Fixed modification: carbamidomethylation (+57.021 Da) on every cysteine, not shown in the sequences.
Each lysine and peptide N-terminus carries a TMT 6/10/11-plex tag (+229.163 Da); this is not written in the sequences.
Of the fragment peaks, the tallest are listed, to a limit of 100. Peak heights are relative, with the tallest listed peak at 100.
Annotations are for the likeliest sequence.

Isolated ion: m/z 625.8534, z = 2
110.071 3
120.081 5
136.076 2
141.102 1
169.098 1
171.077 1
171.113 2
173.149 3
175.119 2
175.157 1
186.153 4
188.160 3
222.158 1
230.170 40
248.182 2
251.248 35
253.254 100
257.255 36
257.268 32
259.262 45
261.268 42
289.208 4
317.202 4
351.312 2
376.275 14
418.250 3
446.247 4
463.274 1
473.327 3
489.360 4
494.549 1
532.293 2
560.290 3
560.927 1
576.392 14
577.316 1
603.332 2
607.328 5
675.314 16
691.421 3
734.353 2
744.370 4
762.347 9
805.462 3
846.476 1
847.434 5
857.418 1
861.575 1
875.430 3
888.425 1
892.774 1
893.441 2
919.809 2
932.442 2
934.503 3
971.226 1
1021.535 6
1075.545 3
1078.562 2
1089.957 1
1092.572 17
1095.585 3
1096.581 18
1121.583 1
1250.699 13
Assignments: 230.170 (tag ion), 289.208 (a1), 317.202 (b1), 376.275 (y1), 418.250 (a2), 446.247 (b2), 489.360 (y2), 532.293 (a3), 560.290 (b3), 576.392 (y3), 675.314 (b4), 691.421 (y4), 734.353 (a5), 762.347 (b5), 805.462 (y5), 847.434 (a6), 857.418 (b6-H2O), 875.430 (b6), 934.503 (y6), 1250.699 (precursor)
Peptide: SENDSLK, near certain
Modified residues: only the fixed ones | Formula: C47[13C]8H93N11[15N]2O19 | Matched intensity: 27% | Cleavages seen: 6 of 6 | Protein: RRM domain-containing protein (MGAL_10B037516, A0A8B6ER87) | Protein positions: 534-540 | Measured neutral mass: 1249.692 Da | Residues the ladder does not order: none

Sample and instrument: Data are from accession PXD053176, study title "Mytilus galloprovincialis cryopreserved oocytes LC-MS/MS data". The sample material stems from Mytilus galloprovincialis. Experimental condition: material: oocytes; multiplexed conditions: seawater control, DMSO 1.5 M, ethylene glycol 1.5 M, each cryoprotectant with flash freezing or monitored slow freezing; fraction: 2. Proteins were cut into peptides with trypsin. Analysis was carried out on LTQ Orbitrap Elite.